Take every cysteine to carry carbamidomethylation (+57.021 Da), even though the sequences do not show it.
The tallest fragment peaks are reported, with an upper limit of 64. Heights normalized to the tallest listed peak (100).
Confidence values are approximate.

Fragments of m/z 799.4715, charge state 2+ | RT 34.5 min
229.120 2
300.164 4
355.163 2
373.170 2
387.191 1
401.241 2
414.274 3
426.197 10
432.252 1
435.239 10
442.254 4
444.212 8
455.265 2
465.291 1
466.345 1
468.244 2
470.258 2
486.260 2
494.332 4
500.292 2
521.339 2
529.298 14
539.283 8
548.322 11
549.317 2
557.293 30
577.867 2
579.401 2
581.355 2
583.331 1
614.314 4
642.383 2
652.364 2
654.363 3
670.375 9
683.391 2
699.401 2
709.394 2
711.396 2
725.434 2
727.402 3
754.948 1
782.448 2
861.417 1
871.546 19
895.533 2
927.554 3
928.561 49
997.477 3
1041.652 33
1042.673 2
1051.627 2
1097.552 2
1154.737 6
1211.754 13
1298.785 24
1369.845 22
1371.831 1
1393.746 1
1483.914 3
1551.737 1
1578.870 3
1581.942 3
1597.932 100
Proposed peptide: DIASGLIGPLIICKK
Reliability: 99%
Elemental formula: C72H128N18O20S
Precursor mass error: +0.7 ppm
Intensity explained: 82%
Bond coverage: 9 of 14
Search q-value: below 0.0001
Protein: Ceruloplasmin (CP, P00450)
Position in protein: 188-202
Protein's organism: Homo sapiens
Observed mass: 1596.928 Da
Annotated peaks: b(2) (229.120) | b(4) (387.191) | b(5)-H2O (426.197) | y(3) (435.239) | b(5) (444.212) | internal LIIC (500.292) | a(6) (529.298) | b(6)-H2O (539.283) | y(4) (548.322) | b(6) (557.293) | y(10)(2+) (577.867) | a(7) (642.383) | b(7)-H2O (652.364) | b(7) (670.375) | a(8) (699.401) | b(8)-H2O (709.394) | b(8) (727.402) | y(7) (871.546) | y(8) (928.561) | y(9) (1041.652) | y(10) (1154.737) | y(11) (1211.754) | y(12) (1298.785) | y(13) (1369.845) | precursor (1597.932)

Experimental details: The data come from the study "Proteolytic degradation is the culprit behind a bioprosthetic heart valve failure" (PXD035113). The sample is from Homo sapiens. Proteins were digested with trypsin. Spectra were acquired on maXis.